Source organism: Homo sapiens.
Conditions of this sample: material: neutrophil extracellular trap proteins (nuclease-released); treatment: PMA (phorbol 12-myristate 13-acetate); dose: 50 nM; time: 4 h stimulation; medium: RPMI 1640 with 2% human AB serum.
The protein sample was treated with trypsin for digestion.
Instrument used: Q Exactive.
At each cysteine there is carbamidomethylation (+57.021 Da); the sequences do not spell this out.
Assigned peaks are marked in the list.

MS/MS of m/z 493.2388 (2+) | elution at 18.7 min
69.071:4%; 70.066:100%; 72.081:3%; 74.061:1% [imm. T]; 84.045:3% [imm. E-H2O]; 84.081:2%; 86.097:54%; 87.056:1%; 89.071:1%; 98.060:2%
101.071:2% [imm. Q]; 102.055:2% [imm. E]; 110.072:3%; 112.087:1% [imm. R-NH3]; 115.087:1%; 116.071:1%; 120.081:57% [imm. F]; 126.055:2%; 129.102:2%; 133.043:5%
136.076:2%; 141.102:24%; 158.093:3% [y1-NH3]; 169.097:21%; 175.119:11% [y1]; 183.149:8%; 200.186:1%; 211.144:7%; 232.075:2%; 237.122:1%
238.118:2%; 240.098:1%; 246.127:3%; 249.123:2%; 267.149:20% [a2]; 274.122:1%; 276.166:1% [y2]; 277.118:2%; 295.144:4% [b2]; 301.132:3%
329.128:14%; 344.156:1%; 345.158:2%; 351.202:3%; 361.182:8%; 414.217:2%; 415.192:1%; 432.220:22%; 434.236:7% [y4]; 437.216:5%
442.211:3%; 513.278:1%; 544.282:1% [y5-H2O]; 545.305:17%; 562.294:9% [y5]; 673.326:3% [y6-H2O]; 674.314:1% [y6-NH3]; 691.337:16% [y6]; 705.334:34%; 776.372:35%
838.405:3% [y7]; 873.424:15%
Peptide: FFEQGTTR
How sure: highly likely
Formula: C44H64N12O14
Theoretical neutral mass: 984.4665 Da
Explained intensity: 25%
Bonds covered: 6 of 7
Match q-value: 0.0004
From protein: Ceruloplasmin (CP, P00450)
Residues: 408-415
Protein's organism: Homo sapiens